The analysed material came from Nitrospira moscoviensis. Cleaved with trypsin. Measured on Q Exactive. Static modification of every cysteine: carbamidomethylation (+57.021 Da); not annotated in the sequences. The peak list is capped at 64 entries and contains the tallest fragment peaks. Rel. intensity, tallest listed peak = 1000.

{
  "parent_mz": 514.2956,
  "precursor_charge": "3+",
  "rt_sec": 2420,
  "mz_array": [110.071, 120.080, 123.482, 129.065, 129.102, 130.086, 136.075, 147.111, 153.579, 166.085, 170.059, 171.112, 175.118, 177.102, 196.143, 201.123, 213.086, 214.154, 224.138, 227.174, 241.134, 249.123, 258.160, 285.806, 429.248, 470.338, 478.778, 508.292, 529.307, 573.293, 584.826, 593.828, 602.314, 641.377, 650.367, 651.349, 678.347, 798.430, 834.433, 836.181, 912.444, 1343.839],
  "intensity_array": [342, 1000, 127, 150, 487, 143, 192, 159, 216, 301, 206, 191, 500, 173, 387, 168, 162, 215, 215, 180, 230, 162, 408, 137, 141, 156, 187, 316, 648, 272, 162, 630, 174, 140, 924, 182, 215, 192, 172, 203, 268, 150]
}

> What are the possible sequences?
1. QLLETVVRPQTTR	very high, 99%

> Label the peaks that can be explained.
y11^2 at 650.367; y9^2 at 529.307; y10^2 at 593.828; y1 at 175.118; y2-18 at 258.160; parent-18^3 at 508.292; a2 at 214.154; b2-18 at 224.138; y8^2 at 478.778; internal LL at 227.174; y5 at 602.314; internal TV at 201.123; y10-18^2 at 584.826; y7^2 at 429.248; y11-18^2 at 641.377

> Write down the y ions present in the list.
y1, y5, y7, y8, y9, y10 and y11.